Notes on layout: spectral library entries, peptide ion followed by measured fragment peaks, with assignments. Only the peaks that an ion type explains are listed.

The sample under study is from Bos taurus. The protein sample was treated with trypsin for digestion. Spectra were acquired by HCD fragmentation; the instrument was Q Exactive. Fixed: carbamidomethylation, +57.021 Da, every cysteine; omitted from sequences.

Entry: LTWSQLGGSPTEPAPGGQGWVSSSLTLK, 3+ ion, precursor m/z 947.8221
147.112 66 y1
159.091 101 immonium W
171.113 34 int LG
328.150 46 int PTE
340.161 100 int PGGQ
361.245 50 y3
496.238 49 int PTEPA
583.260 40 int PGGQGW
616.310 45 b5
648.391 46 y6
699.875 38 y14-18^2+
700.364 82 y14-17^2+
708.877 999 y14^2+
729.393 60 b6
735.425 220 y7
744.391 42 y15^2+
792.922 252 y16^2+
834.494 210 y8
843.451 40 b8
912.458 107 b9-18
930.474 136 b9
956.504 87 y19^2+
1020.568 50 y9
1077.593 213 y10
1205.646 37 y11
1239.601 57 b12-18
1257.605 69 b12
1319.701 60 y13
1407.697 37 b14-18
1416.746 347 y14
1425.705 73 b14
1584.827 108 y16
Match probability: 0.99

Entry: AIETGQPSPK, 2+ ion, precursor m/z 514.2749
147.113 475 y1
157.134 999 a2
185.129 514 b2
244.167 211 y2
428.249 296 y4
613.328 246 y6
714.377 386 y7
825.411 309 y8-18
843.415 926 y8
Match probability: 0.99

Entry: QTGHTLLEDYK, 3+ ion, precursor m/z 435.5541
147.113 707 y1
254.118 198 b5-18^2+
310.176 999 y2
407.166 199 b4-17
425.199 146 y3
489.229 170 b9-18^2+
508.215 405 b5-17
536.230 143 y4-18
554.237 340 y4
621.298 323 b6-17
667.324 360 y5
734.381 119 b7-17
Match probability: 0.99

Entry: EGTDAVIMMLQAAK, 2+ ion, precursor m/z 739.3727
147.113 182 y1
187.071 144 b2
201.124 349 y2-17
218.150 95 y2
289.187 127 y3
385.135 362 b4-18
387.188 99 int TDAV
417.246 118 y4
456.173 339 b5-18
474.181 122 b5
530.329 126 y5
555.245 135 b6-18
661.375 134 y6
792.412 690 y7
905.495 999 y8
1004.565 390 y9
1075.594 137 y10
1190.622 110 y11
Match probability: 0.99